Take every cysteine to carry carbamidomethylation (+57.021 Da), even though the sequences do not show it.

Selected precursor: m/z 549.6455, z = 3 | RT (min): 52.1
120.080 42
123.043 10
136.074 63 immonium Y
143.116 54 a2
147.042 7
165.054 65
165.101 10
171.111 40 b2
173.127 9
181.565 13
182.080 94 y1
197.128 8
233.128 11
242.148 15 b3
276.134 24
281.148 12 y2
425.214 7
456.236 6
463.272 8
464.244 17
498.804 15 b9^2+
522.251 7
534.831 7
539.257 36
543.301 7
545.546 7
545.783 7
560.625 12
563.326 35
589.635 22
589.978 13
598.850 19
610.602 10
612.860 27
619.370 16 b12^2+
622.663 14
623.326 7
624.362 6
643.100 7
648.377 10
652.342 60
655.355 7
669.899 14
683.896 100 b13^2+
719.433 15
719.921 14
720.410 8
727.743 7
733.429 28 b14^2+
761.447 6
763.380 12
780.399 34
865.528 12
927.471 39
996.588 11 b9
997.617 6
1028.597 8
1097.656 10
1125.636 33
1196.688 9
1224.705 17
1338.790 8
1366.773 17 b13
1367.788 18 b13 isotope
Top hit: GLAPYKLRPVAAEVY
Match confidence: probable
Theoretical neutral mass: 1645.9192 Da | Precursor mass error: -2.7 ppm | Backbone bonds with an ion: 6 of 14 | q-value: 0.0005 | Organism: Homo sapiens | Neutral mass: 1645.915 Da

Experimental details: Sample organism: Homo sapiens. Experimental condition: material: tear fluid; extract: endogenous peptides (10 kDa filtrate). No protease was added before measurement. Instrument = Orbitrap Eclipse; fragmentation = HCD.